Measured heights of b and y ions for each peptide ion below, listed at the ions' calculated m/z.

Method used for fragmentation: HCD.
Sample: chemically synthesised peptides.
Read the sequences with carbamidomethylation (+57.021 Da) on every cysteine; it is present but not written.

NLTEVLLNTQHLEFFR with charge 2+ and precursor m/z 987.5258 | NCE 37
[175.119,240] (y1+)
[228.134,879] (b2+)
[322.187,70] (y2+)
[329.182,180] (b3+)
[458.225,260] (b4+)
[469.256,290] (y3+)
[539.277,130] (y8++)
[557.293,140] (b5+)
[596.299,50] (y9++)
[598.298,270] (y4+)
[670.377,70] (b6+)
[709.383,50] (y11++)
[711.382,250] (y5+)
[848.441,350] (y6+)
[976.500,230] (y7+)
[1077.548,380] (y8+)
[1191.591,999] (y9+)
[1304.675,999] (y10+)
[1417.759,799] (y11+)
[1516.827,250] (y12+)
[1645.870,190] (y13+)
[1746.917,170] (y14+)

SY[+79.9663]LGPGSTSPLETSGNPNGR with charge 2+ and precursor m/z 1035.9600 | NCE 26
[175.119,30] (y1+)
[232.140,50] (y2+)
[331.069,150] (b2+)
[346.183,20] (y3+)
[443.236,539] (y4+)
[444.153,160] (b3+)
[501.174,150] (b4+)
[557.279,30] (y5+)
[614.300,160] (y6+)
[655.249,90] (b6+)
[701.333,190] (y7+)
[742.281,40] (b7+)
[785.876,849] (y16++)
[802.380,350] (y8+)
[814.387,999] (y17++)
[843.328,40] (b8+)
[870.929,769] (y18++)
[930.360,140] (b9+)
[931.423,170] (y9+)
[1140.497,50] (b11+)
[1141.560,789] (y11+)
[1228.592,370] (y12+)
[1269.540,100] (b12+)
[1329.639,190] (y13+)
[1416.671,120] (y14+)
[1570.746,130] (y16+)
[1627.767,100] (y17+)
[1628.684,130] (b16+)

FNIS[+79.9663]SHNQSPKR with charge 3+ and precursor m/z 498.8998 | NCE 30
[175.119,370] (y1+)
[262.119,999] (b2+)
[365.204,90] (y6++)
[400.267,330] (y3+)
[433.733,310] (y7++)
[477.249,270] (y8++)
[487.299,290] (y4+)
[560.748,230] (y9++)
[615.357,180] (y5+)
[674.312,250] (y11++)
[729.400,460] (y6+)
[866.459,80] (y7+)
[953.491,120] (y8+)

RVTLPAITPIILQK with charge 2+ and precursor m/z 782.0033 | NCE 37
[147.113,230] (y1+)
[275.171,220] (y2+)
[357.224,40] (b3+)
[376.245,70] (b7++)
[388.255,280] (y3+)
[426.769,340] (b8++)
[470.309,150] (b4+)
[475.295,90] (b9++)
[501.340,160] (y4+)
[531.837,40] (b10++)
[638.398,400] (b6+)
[711.476,90] (y6+)
[751.482,410] (b7+)
[812.524,40] (y7+)
[852.530,999] (b8+)
[1062.667,699] (b10+)
[1093.698,10] (y10+)
[1175.751,430] (b11+)
[1288.835,200] (b12+)
[1416.894,60] (b13+)

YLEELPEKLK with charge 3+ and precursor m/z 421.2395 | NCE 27
[147.113,70] (y1+)
[260.197,70] (y2+)
[277.155,170] (b2+)
[307.697,310] (y5++)
[364.239,60] (y6++)
[388.292,60] (y3+)
[406.197,60] (b3+)
[428.761,60] (y7++)
[493.282,270] (y8++)
[517.334,80] (y4+)
[535.240,100] (b4+)
[549.824,240] (y9++)
[614.387,999] (y5+)
[727.471,200] (y6+)
[856.514,190] (y7+)
[985.556,60] (y8+)

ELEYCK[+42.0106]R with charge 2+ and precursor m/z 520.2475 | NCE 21
[175.119,170] (y1+)
[243.134,260] (b2+)
[334.663,330] (y4++)
[345.224,250] (y2+)
[372.177,120] (b3+)
[399.184,290] (y5++)
[455.726,80] (y6++)
[505.255,929] (y3+)
[535.240,10] (b4+)
[668.318,999] (y4+)
[797.361,719] (y5+)

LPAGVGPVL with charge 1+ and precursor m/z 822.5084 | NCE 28
[211.144,90] (b2+)
[231.170,20] (y2+)
[282.181,40] (b3+)
[328.223,330] (y3+)
[339.203,210] (b4+)
[385.245,490] (y4+)
[438.271,999] (b5+)
[484.313,140] (y5+)
[495.293,579] (b6+)
[541.334,280] (y6+)
[592.345,70] (b7+)
[612.372,100] (y7+)
[691.414,739] (b8+)
[709.424,569] (y8+)

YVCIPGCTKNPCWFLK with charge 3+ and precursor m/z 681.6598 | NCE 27
[147.113,30] (y1+)
[260.197,30] (y2+)
[263.139,120] (b2+)
[407.265,20] (y3+)
[423.170,160] (b3+)
[536.254,10] (b4+)
[677.326,10] (y10++)
[705.836,30] (y11++)
[754.363,999] (y12++)
[810.905,150] (y13++)
[850.428,60] (y6+)
[890.920,410] (y14++)
[940.454,40] (y15++)
[964.471,40] (y7+)
[1092.566,10] (y8+)
[1193.614,20] (y9+)
[1507.719,70] (y12+)

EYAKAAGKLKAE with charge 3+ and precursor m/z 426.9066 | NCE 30
[148.060,813] (y1+)
[219.098,266] (y2+)
[230.642,80] (y4++)
[294.689,107] (y5++)
[323.200,186] (y6++)
[347.193,266] (y3+)
[358.719,200] (y7++)
[394.237,613] (y8++)
[458.285,706] (y9++)
[460.277,799] (y4+)
[493.803,999] (y10++)
[530.811,213] (b10++)
[566.330,253] (b11++)
[575.335,320] (y11++)
[645.393,360] (y6+)
[716.430,160] (y7+)
[787.467,386] (y8+)

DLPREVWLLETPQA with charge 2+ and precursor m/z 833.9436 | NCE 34
[218.114,100] (y2+)
[229.118,20] (b2+)
[315.166,999] (y3+)
[326.171,10] (b3+)
[416.214,150] (y4+)
[448.735,20] (b7++)
[482.272,20] (b4+)
[505.277,40] (b8++)
[561.819,20] (b9++)
[611.315,20] (b5+)
[710.383,50] (b6+)
[896.462,70] (b7+)
[1009.547,120] (b8+)
[1122.631,90] (b9+)
[1251.673,110] (b10+)
[1352.721,70] (b11+)